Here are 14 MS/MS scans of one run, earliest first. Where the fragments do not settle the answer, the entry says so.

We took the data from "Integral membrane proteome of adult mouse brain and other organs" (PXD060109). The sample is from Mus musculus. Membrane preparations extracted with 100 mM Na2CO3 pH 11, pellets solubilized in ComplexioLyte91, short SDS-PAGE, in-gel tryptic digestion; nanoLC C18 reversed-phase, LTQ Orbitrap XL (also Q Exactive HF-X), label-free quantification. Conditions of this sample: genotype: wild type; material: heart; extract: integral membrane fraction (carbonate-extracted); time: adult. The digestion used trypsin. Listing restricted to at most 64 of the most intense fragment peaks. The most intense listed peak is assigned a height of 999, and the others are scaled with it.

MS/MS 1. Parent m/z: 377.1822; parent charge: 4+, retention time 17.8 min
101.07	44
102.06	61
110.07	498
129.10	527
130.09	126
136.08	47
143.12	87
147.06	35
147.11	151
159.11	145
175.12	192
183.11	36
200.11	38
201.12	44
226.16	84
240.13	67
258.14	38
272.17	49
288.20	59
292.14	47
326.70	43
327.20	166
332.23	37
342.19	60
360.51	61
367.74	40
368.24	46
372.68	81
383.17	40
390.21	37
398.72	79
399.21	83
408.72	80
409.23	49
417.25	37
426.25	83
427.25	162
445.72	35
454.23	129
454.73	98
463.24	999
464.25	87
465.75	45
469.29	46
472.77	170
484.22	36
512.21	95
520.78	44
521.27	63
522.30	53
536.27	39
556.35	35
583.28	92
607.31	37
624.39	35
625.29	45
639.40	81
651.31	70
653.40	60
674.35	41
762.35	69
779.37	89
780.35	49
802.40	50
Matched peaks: y1 +R = 175.12; y3 +SH = 399.21; y3²⁺ = 200.11; y4 +H = 536.27; y5 +A = 607.31; y6²⁺ +H = 372.68; b3 +ERD(-h2o) = 383.17; b4 +E = 512.21; b5 +L = 625.29; b6 +H = 762.35; a1 = 102.06; a4 = 484.22; immonium H = 110.07
Ranking:
1) ERD(-h2o)ELHHAHSHR - 50%
2) E(-h2o)RDELHHAHSHR - 15%
3) ERDE(-h2o)LHHAHSHR - 10%
The doubt is over which residue is modified.
Measured neutral mass: 1504.700 Da

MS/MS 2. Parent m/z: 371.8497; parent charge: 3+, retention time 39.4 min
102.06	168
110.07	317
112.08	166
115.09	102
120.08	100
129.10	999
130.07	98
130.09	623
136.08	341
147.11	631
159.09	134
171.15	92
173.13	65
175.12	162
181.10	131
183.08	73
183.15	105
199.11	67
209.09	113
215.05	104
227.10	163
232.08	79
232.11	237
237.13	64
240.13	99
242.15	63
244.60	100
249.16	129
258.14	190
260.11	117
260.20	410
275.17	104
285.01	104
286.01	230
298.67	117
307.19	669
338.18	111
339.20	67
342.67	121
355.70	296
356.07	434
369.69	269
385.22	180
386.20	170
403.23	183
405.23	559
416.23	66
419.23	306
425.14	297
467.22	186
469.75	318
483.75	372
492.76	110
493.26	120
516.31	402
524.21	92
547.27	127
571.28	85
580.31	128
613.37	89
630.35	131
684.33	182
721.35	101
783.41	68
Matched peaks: y1 +K = 147.11; y2 +L = 260.20; y5 +GS(fo)D = 547.27; y6 +H = 684.33; y6²⁺ = 342.67; y7 +V = 783.41; b2 +AC(cam) = 232.08; y1-H2O = 129.10; y1-NH3 = 130.09; immonium H = 110.07
Ranking:
1) AC(cam)VVHGS(fo)DLK - 85%
PTMs: carbamidomethylation on C2 and formylation on S7 | Molecular formula: C46H76N14O16S | Precursor error: -1.1 ppm | Bonds covered: 6 of 9 | Measured neutral mass: 1112.527 Da

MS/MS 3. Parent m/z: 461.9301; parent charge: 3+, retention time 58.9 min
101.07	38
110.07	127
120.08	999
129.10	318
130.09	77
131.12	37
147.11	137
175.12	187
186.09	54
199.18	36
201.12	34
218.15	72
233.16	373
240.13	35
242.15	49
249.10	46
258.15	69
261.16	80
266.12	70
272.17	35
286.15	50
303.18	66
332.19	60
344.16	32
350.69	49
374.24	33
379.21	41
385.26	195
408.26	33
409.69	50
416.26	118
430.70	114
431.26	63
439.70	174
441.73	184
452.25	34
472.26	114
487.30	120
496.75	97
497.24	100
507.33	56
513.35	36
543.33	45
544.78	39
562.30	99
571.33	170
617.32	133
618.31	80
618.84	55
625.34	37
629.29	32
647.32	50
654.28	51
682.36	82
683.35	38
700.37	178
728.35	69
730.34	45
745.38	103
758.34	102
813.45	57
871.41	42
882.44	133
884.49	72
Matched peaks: y1 +R = 175.12; y2 +Q = 303.18; y3 +L = 416.26; y4 +A = 487.30; y7 +GSS(-h2o) = 700.37; y7²⁺ = 350.69; y8 +L = 813.45; b4 = 472.26; b5 +V = 571.33; y2-NH3 = 286.15; y6-H2O = 625.34; y7-H2O = 682.36; b5-CH4SO = 507.33; a5 = 543.33; immonium Q = 101.07
Ranking:
1) KPM(ox)VVLGSS(-h2o)ALQR - 30%
2) KPM(ox)VVLGS(-h2o)SALQR - 30%
3) KP(ox)MVVLGSS(-h2o)ALQR - 25%
The doubt is over which residue is modified.
Source protein: NADH-ubiquinone oxidoreductase 75 kDa subunit, mitochondrial (Ndufs1, Q91VD9) | Protein positions: 471-483 | Protein's organism: Mus musculus | Measured neutral mass: 1382.768 Da

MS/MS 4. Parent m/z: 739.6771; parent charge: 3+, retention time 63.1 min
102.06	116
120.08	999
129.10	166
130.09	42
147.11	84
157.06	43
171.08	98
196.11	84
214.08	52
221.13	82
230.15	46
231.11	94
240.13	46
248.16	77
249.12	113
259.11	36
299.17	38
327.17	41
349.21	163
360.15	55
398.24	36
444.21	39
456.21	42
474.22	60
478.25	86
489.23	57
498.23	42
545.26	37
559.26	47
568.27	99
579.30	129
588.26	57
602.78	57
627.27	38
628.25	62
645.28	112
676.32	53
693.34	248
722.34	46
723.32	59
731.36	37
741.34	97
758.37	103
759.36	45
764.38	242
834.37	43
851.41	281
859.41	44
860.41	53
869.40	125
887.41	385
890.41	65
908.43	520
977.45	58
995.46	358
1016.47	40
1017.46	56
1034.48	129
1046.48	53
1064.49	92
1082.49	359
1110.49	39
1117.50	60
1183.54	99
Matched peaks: y1 +K = 147.11; y2 +T = 248.16; y3 +T = 349.21; y4 +E = 478.25; y5 +T = 579.30; y6 +N = 693.34; y7 +A = 764.38; y8 +S = 851.41; y9 +G = 908.43; y10 +S = 995.46; y11 +S = 1082.49; y12 +T = 1183.54; b2 +TK = 230.15; b4 +S(fo)E = 474.22; b5 +N = 588.26; b6 +G = 645.28; b7 +L = 758.37; b8 +E = 887.41; b8²⁺ = 444.21; b9 +F = 1034.48; b10²⁺ +T = 568.27; y1-H2O = 129.10; y1-NH3 = 130.09; y4-NH3²⁺ = 231.11; y9-H2O = 890.41; y10-H2O = 977.45; y10-H2O²⁺ = 489.23; y11-H2O = 1064.49; b3-H2O = 327.17; b4-H2O = 456.21; b6-H2O = 627.27; b6-NH3 = 628.25; b7-NH3 = 741.34; b8-H2O = 869.40; b9-H2O = 1016.47; b10-H2O = 1117.50; b10-H2O²⁺ = 559.26; b11-H2O²⁺ = 602.78; a8 = 859.41; int FT-CO = 221.13; int FT = 249.12; immonium E = 102.06; immonium F = 120.08
Ranking:
1) TKS(fo)ENGLEFTSSGSANTETTK - 45%
2) (fo)-TKSENGLEFTSSGSANTETTK - 35%
3) T(fo)KSENGLEFTSSGSANTETTK - 10%
The doubt is over which residue is modified.
Source protein: Non-selective voltage-gated ion channel VDAC1 (Vdac1, Q60932) | Protein positions: 46-66 | Protein's organism: Mus musculus | Measured neutral mass: 2216.009 Da

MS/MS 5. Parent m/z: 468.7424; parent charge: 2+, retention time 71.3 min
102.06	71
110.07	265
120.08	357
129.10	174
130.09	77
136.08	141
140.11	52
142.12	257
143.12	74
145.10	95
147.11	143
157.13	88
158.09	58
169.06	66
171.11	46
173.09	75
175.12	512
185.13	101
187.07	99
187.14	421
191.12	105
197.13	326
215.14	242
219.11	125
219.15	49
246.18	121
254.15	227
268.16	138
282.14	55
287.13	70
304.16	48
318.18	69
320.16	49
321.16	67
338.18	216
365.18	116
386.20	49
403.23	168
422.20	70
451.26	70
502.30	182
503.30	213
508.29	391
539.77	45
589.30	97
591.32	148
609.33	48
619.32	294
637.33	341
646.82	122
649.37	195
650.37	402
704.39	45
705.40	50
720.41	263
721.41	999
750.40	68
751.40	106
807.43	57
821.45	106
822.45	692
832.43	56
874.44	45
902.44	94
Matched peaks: y1 +R = 175.12; y2 +Y = 338.18; y3 +L = 451.26; y4 +G = 508.29; y5 +T(fo) = 637.33; y6 +I = 750.40; y7 +G = 807.43; b2 +EG = 187.07; y1-NH3 = 158.09; y2-NH3 = 321.16; y5-H2O = 619.32; b2-H2O = 169.06; b3-H2O = 282.14; a1 = 102.06; immonium Y = 136.08
Ranking:
1) EGIT(fo)GLYR - 90%
PTMs: formylation on T4 | Molecular formula: C41H65N11O14 | Precursor error: -1.1 ppm | Bonds covered: 7 of 7 | Measured neutral mass: 935.470 Da

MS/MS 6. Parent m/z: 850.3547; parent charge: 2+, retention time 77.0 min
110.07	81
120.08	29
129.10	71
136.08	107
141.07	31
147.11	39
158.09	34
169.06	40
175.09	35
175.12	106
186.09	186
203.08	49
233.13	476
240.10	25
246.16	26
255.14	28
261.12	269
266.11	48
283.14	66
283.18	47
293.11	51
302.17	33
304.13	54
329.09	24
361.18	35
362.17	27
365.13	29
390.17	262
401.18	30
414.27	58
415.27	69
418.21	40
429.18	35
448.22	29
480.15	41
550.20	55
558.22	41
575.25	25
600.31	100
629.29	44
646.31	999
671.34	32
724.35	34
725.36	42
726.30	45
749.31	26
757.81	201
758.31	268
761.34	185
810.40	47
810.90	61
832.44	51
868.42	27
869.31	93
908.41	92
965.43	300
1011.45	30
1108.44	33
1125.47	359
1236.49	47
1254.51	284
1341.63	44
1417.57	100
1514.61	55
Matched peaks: y1 +R = 175.12; y2 +A = 246.16; y3 +S(fo) = 361.18; y4 +S = 448.22; y6 +PT = 646.31; y7 +D = 761.34; y8 +F = 908.41; y9 +G = 965.43; y10 +C(cam) = 1125.47; y11 +E = 1254.51; y12 +Y = 1417.57; y13 +P = 1514.61; y13²⁺ = 757.81; b2 +AN = 186.09; b3 +P = 283.14; b5 +YE = 575.25; y6-NH3 = 629.29; y10-NH3 = 1108.44; y11-H2O = 1236.49; b2-NH3 = 169.06; b3-NH3 = 266.11; b4-NH3 = 429.18; b5-NH3 = 558.22; a2 = 158.09; a3 = 255.14; int PY-CO = 233.13; int PY = 261.12; int YE = 293.11; int C(cam)GF = 365.13; int PYE = 390.17; int C(cam)GFD = 480.15; int PYEC(cam) = 550.20; immonium F = 120.08; immonium Y = 136.08; y13²⁺ 13C = 758.31
Ranking:
1) ANPYEC(cam)GFDPTSS(fo)AR - 80%
2) ANPYEC(cam)GFDPTS(fo)SAR - 5%
The doubt is over which residue is modified.
Measured neutral mass: 1698.695 Da

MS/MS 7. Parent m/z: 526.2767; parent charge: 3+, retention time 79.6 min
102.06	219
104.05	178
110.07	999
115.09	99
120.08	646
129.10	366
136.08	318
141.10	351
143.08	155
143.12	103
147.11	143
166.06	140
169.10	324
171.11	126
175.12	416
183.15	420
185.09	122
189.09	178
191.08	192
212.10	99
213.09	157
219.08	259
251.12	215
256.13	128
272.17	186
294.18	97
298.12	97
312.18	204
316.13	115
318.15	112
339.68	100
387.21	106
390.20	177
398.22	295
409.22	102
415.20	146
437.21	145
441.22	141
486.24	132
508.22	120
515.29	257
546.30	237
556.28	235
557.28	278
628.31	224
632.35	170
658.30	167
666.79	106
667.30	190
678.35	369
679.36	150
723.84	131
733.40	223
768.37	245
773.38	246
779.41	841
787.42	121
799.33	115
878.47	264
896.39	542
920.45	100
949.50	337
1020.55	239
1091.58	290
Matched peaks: y1 +R = 175.12; y2 +P = 272.17; y4 +S(fo)K = 515.29; y5 +Y = 678.35; y5²⁺ = 339.68; y6 +T = 779.41; y6²⁺ = 390.20; y7 +V = 878.47; y8 +A = 949.50; y9 +A = 1020.55; y10 +A = 1091.58; y10²⁺ = 546.30; b2 +AP = 169.10; b3 +S = 256.13; b5 +MV = 486.24; b6 +A = 557.28; b7 +A = 628.31; a2 = 141.10; int PSM-H2O = 298.12; int PSM = 316.13; int SMV = 318.15; int PSMV = 415.20; immonium M = 104.05; immonium Y = 136.08
Ranking:
1) APSMVAAAVTYS(fo)KPR - 80%
2) APSMVAAAVTYSK(fo)PR - 10%
The doubt is over which residue is modified.
Source protein: ATP synthase F(0) complex subunit g, mitochondrial (Atp5mg, Q9CPQ8) | Protein positions: 12-26 | Protein's organism: Mus musculus | Measured neutral mass: 1575.808 Da

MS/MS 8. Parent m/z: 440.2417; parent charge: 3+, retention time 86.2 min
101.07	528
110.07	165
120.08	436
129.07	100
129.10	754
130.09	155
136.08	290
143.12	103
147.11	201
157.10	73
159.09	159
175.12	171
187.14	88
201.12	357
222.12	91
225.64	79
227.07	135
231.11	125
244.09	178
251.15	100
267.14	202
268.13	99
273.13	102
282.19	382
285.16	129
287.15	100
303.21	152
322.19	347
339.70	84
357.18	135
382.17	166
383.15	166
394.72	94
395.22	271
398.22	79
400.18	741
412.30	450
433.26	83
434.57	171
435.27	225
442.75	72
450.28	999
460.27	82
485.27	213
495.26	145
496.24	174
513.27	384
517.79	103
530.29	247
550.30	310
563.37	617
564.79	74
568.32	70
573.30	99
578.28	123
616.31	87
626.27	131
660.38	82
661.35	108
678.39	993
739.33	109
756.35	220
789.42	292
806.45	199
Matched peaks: y1 +K = 147.11; y2 +R = 303.21; y3 +F = 450.28; y3²⁺ = 225.64; y4 +L = 563.37; y4²⁺ = 282.19; y5 +D = 678.39; y5²⁺ = 339.70; y6 +Q = 806.45; y7²⁺ +L = 460.27; y8²⁺ +D = 517.79; b1 +(fo)-K = 157.10; b2 +Q = 285.16; b3 +D = 400.18; b4 +L = 513.27; b6 +QD = 756.35; y1-NH3 = 130.09; y3-NH3 = 433.26; y5-H2O = 660.38; y6-NH3 = 789.42; y6-H2O²⁺ = 394.72; y6-NH3²⁺ = 395.22; y9-NH3²⁺ = 573.30; b2-H2O = 267.14; b2-NH3 = 268.13; b3-H2O = 382.17; b3-NH3 = 383.15; b4-H2O = 495.26; b4-NH3 = 496.24; b6-NH3 = 739.33; b9-NH3²⁺ = 578.28; a1 = 129.10; a4 = 485.27; p-NH3³⁺ = 434.57; int QD = 244.09; int QDL = 357.18; immonium Q = 101.07; immonium F = 120.08
Ranking:
1) (fo)-KQDLQDLFRK - 90%
PTMs: formylation on the N-terminus | Molecular formula: C58H95N17O18 | Precursor error: -0.6 ppm | Bonds covered: 9 of 9 | Source protein: Carnitine O-palmitoyltransferase 1, muscle isoform (Cpt1b, Q924X2) | Protein positions: 626-635 | Protein's organism: Mus musculus | Measured neutral mass: 1317.703 Da

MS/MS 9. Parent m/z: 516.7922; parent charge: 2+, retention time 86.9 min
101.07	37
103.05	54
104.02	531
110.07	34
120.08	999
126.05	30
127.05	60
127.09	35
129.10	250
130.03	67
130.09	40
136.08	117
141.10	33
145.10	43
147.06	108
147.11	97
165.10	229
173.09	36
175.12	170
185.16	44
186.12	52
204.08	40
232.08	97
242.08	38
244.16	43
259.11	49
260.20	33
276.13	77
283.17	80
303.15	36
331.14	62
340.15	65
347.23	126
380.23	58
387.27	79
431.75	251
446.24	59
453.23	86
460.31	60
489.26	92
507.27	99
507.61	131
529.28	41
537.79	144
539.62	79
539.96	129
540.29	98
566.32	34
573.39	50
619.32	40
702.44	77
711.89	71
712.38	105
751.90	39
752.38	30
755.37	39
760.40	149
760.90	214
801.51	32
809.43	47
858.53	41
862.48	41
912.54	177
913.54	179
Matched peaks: y1 +K = 147.11; y2 +L = 260.20; y3 +S = 347.23; y4 +I = 460.31; y5 +I = 573.39; y6 +E = 702.44; y7 +V = 801.51; y8 +G = 858.53; b2 +C(pam)G = 232.08; b3 +V = 331.14; y1-H2O = 129.10; y1-NH3 = 130.09; b7-H2O = 755.37; a1 = 147.06; a2 = 204.08; a3 = 303.15
Ranking:
1) C(pam)GVEIISLK - 40%
Measured neutral mass: 1031.570 Da

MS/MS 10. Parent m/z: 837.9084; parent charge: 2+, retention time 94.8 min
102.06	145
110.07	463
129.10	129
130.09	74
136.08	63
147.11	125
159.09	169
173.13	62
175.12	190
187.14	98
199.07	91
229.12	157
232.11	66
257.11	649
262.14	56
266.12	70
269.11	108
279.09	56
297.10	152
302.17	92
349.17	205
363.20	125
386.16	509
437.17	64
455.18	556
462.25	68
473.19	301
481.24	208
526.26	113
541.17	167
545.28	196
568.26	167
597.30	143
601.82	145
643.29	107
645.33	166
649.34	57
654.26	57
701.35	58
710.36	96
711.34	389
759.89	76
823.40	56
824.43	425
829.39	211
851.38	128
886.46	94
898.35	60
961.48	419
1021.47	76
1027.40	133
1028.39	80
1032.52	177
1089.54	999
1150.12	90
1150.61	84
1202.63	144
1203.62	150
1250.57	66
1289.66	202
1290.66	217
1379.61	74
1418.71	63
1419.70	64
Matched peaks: y1 +R = 175.12; y3 +ST = 363.20; y4 +Y = 526.26; y5 +A = 597.30; y6 +N = 711.34; y7 +L = 824.43; y8 +H = 961.48; y8²⁺ = 481.24; y9 +A = 1032.52; y10 +G = 1089.54; y10²⁺ = 545.28; y11 +I = 1202.63; y11²⁺ = 601.82; y12 +S = 1289.66; y12²⁺ = 645.33; y13 +E = 1418.71; b2 +(fo)-EV = 257.11; b3 +E = 386.16; b4 +S = 473.19; b6 +IG = 643.29; b8 +AH = 851.38; y13-NH3²⁺ = 701.35; b4-H2O = 455.18; b5-H2O = 568.26; a2 = 229.12; a8 = 823.40; p-NH3²⁺ = 829.39; int GAH = 266.12; immonium E = 102.06; immonium H = 110.07; immonium Y = 136.08; y12 13C = 1290.66
Ranking:
1) (fo)-EVESIGAHLNAYSTR - 90%
PTMs: formylation on the N-terminus | Molecular formula: C71H111N21O26 | Precursor error: +0.8 ppm | Bonds covered: 12 of 14 | Source protein: Cytochrome b-c1 complex subunit 1, mitochondrial (Uqcrc1, Q9CZ13) | Protein positions: 112-126 | Protein's organism: Mus musculus | Measured neutral mass: 1673.802 Da

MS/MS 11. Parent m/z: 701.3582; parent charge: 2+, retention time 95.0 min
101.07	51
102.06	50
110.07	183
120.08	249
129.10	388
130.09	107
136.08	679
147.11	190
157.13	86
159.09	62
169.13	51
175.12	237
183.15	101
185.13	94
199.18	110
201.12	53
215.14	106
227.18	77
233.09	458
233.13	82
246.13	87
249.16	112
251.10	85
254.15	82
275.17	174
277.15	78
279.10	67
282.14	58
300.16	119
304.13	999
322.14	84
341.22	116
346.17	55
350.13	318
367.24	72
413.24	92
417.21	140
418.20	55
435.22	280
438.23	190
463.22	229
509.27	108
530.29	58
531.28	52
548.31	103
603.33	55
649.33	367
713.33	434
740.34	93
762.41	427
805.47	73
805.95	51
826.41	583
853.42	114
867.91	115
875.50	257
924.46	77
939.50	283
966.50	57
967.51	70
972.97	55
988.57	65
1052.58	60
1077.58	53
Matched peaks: y1 +K = 147.11; y3 +GA = 275.17; y4 +Y = 438.23; y5 +A = 509.27; y7 +GM(ox) = 713.33; y8 +I = 826.41; y9 +I = 939.50; y10 +L = 1052.58; b2 +(fo)-YS = 279.10; b3 +A = 350.13; b4 +L = 463.22; y1-H2O = 129.10; y1-NH3 = 130.09; y2-NH3 = 201.12; y7-CH4SO = 649.33; y8-CH4SO = 762.41; y9-CH4SO = 875.50; a2 = 251.10; a3 = 322.14; a4 = 435.22; immonium Y = 136.08
Ranking:
1) (fo)-YSALIIGM(ox)AYGAK - 40%
2) YS(fo)ALIIGM(ox)AYGAK - 15%
The doubt is over which residue is modified.
Measured neutral mass: 1400.702 Da

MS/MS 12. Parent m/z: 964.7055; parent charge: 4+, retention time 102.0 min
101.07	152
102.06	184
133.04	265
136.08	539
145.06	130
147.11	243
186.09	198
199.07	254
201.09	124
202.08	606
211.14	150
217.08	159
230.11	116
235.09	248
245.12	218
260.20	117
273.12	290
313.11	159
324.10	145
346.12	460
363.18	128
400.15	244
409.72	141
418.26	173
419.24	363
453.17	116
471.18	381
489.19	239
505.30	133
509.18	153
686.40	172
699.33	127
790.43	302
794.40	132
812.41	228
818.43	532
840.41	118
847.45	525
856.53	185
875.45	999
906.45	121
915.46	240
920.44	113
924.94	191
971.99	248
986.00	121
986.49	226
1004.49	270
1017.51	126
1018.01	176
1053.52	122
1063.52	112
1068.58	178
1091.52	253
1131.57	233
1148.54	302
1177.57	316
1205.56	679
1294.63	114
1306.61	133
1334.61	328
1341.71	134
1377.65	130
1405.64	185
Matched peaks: y1 +K = 147.11; y2 +L = 260.20; y4 +GT = 418.26; y5 +S = 505.30; y8 +PS(fo)T = 818.43; y8²⁺ = 409.72; y9 +G = 875.45; y10 +E = 1004.49; y11 +S = 1091.52; y12 +G = 1148.54; y13 +G = 1205.56; y14 +E = 1334.61; y15 +A = 1405.64; b2 +SG = 145.06; b3 +G = 202.08; b4 +A = 273.12; b6 +SE = 489.19; b8 +PL = 699.33; b9 +L = 812.41; b18²⁺ = 915.46; b19²⁺ +L = 971.99; b20²⁺ +Y = 1053.52; b6-H2O = 471.18; b9-H2O = 794.40; b18-H2O²⁺ = 906.45; a4 = 245.12; int GQ = 186.09; int SE-H2O = 199.07; int AE = 201.09; int PL = 211.14; int SE = 217.08; int TQ = 230.11; int YC(cam) = 324.10; int C(cam)GQ = 346.12; int PHQ = 363.18; int YC(cam)GQ = 509.18; int PLLPHQ = 686.40; immonium Q = 101.07; immonium E = 102.06; immonium C(cam) = 133.04; immonium Y = 136.08
Ranking:
1) SGGASEPLLPHQPSLETQLYC(cam)GQAEGGSEGPS(fo)TSGTLK - 55%
2) SGGASEPLLPHQPSLETQLYC(cam)GQAEGGSEGPST(fo)SGTLK - 30%
The doubt is over which residue is modified.
Source protein: Band 3 anion transport protein (Slc4a1, P04919) | Protein positions: 195-232 | Protein's organism: Mus musculus | Measured neutral mass: 3854.793 Da

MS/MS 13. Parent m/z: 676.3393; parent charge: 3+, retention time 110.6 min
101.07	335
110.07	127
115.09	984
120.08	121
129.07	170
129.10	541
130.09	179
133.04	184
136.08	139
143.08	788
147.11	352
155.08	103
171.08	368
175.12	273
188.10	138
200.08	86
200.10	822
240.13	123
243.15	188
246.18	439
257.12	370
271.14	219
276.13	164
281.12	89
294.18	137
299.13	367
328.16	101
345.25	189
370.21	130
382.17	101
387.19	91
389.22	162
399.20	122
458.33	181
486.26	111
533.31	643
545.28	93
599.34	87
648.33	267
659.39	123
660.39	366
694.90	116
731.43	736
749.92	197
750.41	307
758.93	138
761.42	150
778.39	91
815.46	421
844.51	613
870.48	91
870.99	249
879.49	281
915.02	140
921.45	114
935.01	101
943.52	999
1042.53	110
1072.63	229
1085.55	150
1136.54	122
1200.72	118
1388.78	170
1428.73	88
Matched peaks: -
Ranking: unidentified
Measured neutral mass: 2025.996 Da

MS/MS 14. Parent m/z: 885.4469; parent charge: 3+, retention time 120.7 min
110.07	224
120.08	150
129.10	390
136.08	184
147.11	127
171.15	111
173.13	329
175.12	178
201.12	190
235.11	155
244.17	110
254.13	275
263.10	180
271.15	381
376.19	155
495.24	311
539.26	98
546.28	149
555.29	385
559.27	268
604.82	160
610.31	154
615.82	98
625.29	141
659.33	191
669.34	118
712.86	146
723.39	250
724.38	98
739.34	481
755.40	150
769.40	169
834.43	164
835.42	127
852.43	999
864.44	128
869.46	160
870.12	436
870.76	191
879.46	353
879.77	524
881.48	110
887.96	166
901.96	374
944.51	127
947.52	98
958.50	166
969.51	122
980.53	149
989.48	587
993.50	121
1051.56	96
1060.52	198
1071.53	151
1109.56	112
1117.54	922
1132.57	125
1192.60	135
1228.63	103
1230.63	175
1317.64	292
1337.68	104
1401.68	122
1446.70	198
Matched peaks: y1 +R = 175.12; y5 = 625.29; y6 +N = 739.34; y8 +HL = 989.48; y8²⁺ = 495.24; y9 +A = 1060.52; y10 +G = 1117.54; y10²⁺ = 559.27; y11 +I = 1230.63; y11²⁺ = 615.82; y12 +S = 1317.64; y12²⁺ = 659.33; y13 +E = 1446.70; y22²⁺ = 1192.60; b2 +NR = 271.15; b5 +PGN = 539.26; b6 +A = 610.31; b7 +L = 723.39; b8 +E = 852.43; b9 +K = 980.53; b10 +E = 1109.56; b10²⁺ = 555.29; b11²⁺ +V = 604.82; b12 +E = 1337.68; b12²⁺ = 669.34; b13²⁺ +S = 712.86; b14²⁺ +I = 769.40; b17²⁺ +GAH = 901.96; b18²⁺ +L = 958.50; b21²⁺ +NAY = 1132.57; b2-NH3 = 254.13; b10-H2O²⁺ = 546.28; p-H2O³⁺ = 879.46; p-NH3³⁺ = 879.77; int SI-CO = 173.13; int SI = 201.12; int AY = 235.11; immonium H = 110.07; immonium Y = 136.08
Ranking:
1) NRPGNALEKEVESIGAHLNAYS(fo)TR - 55%
2) NRPGNALEKEVESIGAHLNAYST(fo)R - 30%
The doubt is over which residue is modified.
Source protein: Cytochrome b-c1 complex subunit 1, mitochondrial (Uqcrc1, Q9CZ13) | Protein positions: 103-126 | Protein's organism: Mus musculus | Measured neutral mass: 2653.319 Da